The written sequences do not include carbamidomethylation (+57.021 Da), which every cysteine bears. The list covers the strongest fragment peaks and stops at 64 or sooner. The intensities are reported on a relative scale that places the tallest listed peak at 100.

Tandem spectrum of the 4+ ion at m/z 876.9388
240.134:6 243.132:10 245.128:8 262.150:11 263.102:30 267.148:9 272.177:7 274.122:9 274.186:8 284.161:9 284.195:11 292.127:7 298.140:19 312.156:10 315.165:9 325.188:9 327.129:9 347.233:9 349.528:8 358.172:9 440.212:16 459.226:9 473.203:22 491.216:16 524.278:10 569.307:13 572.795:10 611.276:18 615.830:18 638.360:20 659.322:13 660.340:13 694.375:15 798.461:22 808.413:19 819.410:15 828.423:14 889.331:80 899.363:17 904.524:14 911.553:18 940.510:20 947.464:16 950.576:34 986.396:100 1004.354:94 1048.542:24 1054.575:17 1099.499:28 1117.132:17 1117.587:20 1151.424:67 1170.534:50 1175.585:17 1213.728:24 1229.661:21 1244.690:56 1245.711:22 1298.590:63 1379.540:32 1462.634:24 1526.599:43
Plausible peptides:
- LPAEHLGDTLLSIAVGVGAGTAYGAALSQCGEYSR | about even
Measured neutral mass: 3503.726 Da
Marked peaks: 986.396 y_8; 1298.590 y_12; 1170.534 y_10; 1099.499 y_9; 1229.661 b_12-H2O; 298.140 int PAE; 611.276 y_5; 899.363 y_7; 284.195 int IAV; 262.150 y_2; 524.278 b_10++; 245.128 y_2-NH3; 292.127 int AYG

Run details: Species: Schistosoma mansoni. Sample details: material: male head; time: adult, 45 days after mouse infection; sex: male. Enzyme used for proteolysis: trypsin.